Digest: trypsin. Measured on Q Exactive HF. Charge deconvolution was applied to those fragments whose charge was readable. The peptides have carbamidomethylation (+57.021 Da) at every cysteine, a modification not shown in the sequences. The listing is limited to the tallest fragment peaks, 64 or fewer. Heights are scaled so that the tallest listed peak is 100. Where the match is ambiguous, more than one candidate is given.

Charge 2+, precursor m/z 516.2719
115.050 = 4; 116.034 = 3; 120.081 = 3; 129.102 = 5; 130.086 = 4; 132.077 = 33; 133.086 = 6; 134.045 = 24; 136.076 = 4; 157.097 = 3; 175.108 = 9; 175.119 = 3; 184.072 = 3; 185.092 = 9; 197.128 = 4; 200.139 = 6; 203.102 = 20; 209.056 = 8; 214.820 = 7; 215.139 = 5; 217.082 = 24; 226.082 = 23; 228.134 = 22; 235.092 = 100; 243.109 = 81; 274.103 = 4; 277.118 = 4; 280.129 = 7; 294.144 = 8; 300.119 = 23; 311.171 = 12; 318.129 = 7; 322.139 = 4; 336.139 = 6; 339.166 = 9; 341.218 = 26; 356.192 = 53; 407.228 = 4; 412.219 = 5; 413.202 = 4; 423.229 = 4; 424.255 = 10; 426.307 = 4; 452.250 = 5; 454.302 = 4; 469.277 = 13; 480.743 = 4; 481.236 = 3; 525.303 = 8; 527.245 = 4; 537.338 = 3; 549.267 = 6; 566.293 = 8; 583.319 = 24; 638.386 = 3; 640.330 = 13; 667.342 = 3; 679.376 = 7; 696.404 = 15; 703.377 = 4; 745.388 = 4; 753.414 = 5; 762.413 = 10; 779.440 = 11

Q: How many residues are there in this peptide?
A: The peptide is 9 residues long.

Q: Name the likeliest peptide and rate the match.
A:
  NQILNLTTD | 99%

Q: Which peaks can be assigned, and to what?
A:
134.045	y1 +D
235.092	y2 +T
336.139	y3 +T
243.109	b2 +NQ
356.192	b3 +I
469.277	b4 +L
583.319	b5 +N
696.404	b6 +L
116.034	y1-H2O
217.082	y2-H2O
318.129	y3-H2O
226.082	b2-NH3
339.166	b3-NH3
452.250	b4-NH3
566.293	b5-NH3
679.376	b6-NH3
779.440	b7-H2O
175.108	internal TT-CO
185.092	internal TT-H2O
197.128	internal LT-H2O
200.139	internal LN-CO
203.102	internal TT
215.139	internal LT
228.134	internal LN
341.218	internal ILN
454.302	internal ILNL

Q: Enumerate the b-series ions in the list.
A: b2, b3, b4, b5 and b6.

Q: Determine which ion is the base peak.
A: That peak, m/z 235.092, is y2: the last 2 residues (TD), charge 1+.

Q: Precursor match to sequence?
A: The error is -0.2 ppm relative to the theoretical m/z of 516.2720.